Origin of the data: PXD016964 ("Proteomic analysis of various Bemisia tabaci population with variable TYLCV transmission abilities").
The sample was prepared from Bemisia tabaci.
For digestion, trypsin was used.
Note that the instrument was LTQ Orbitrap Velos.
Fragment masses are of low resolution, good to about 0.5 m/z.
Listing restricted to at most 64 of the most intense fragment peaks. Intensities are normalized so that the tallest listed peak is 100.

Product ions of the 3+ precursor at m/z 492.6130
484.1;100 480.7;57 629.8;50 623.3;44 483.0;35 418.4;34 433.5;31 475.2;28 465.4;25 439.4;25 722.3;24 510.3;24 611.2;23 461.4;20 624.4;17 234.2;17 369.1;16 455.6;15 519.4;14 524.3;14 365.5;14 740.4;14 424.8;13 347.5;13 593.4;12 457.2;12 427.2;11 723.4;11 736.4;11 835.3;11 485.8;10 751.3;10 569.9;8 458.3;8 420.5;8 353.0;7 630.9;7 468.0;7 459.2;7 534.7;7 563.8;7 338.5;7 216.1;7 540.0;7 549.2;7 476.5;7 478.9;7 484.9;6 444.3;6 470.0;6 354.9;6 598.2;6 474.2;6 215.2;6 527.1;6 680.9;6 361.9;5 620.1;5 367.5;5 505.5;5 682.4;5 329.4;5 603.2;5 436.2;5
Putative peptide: AGKGPIVLETATYR - 0.99
Calculated monoisotopic mass: 1474.8144 Da; Precursor mass error: +1.9 ppm; Matched intensity: 40%; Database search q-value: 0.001; Protein: Pyruvate dehydrogenase E1 component subunit alpha (BEMITA_LOCUS9060, A0A7S5LJX1); Residues: 274-287
Interpreted peaks: [(439.4, "y3"), (510.3, "y4"), (611.2, "y5"), (740.4, "y6"), (427.2, "y7 2+"), (524.3, "b6"), (623.3, "b7"), (736.4, "b8"), (369.1, "b8 2+"), (433.5, "b9 2+"), (484.1, "b10 2+"), (519.4, "b11 2+"), (569.9, "b12 2+"), (418.4, "y7-H2O 2+"), (624.4, "b7 isotope")]